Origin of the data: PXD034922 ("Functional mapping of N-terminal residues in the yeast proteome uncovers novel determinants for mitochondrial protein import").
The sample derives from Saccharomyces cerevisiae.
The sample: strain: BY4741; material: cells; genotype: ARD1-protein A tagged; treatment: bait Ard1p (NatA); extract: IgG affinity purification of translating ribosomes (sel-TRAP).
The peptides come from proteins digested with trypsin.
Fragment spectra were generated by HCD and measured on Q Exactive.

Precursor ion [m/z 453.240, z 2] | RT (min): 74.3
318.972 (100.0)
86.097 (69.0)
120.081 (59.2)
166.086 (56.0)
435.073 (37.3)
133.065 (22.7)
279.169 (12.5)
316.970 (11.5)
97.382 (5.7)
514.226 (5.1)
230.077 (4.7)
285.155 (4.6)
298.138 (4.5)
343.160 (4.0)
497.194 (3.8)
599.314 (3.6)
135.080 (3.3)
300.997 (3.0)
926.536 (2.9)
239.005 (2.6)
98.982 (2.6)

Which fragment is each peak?
86.097 [immonium L/I], 120.081 [immonium F], 166.086 [y1], 230.077 [b2], 279.169 [y2], 285.155 [int(ING)], 343.160 [b3], 497.194 [b5-NH3], 514.226 [b5]

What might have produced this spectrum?
NDINGLLF
Confidence: firm, 99%
Runners-up: none

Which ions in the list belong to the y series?
y1 and y2.